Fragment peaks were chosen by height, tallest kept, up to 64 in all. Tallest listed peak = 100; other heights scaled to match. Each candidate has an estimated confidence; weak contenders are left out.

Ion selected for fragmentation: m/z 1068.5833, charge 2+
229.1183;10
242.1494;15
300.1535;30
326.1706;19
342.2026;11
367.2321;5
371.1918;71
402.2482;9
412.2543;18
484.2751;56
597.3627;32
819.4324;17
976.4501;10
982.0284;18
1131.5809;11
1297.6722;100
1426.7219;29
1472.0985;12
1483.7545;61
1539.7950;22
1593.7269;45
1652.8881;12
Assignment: DIAAIILEPVQ[Deamidated]GEGGFLPAPK
Match probability: 40%
Alternative assignments: DIAAIIIEPVQ[Deamidated]GEGGFLPAPK (confidence 40%)
Mass alone cannot separate the I and L versions.
Observed mass: 2135.152 Da
Peak annotations (first sequence):
229.1183;10 [b2]
242.1494;15 [?]
300.1535;30 [b3]
326.1706;19 [int(EPV)]
342.2026;11 [?]
367.2321;5 [?]
371.1918;71 [b4]
402.2482;9 [?]
412.2543;18 [y4]
484.2751;56 [b5]
597.3627;32 [b6]
819.4324;17 [?]
976.4501;10 [?]
982.0284;18 [?]
1131.5809;11 [?]
1297.6722;100 [y13]
1426.7219;29 [y14]
1472.0985;12 [?]
1483.7545;61 [?]
1539.7950;22 [y15]
1593.7269;45 [?]
1652.8881;12 [y16]

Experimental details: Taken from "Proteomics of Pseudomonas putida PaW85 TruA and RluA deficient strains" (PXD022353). Species of origin: Pseudomonas putida KT2440. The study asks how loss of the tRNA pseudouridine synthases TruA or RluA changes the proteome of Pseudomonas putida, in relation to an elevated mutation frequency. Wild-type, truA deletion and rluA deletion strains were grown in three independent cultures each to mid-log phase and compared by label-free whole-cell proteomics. Sample conditions: strain: PaW85 (KT2440 isogenic); material: whole cells; genotype: rluA deletion; medium: M9 glucose + casamino acids; time: mid-log phase. The digesting enzyme was trypsin. Mass spectrometer used: LTQ Orbitrap XL.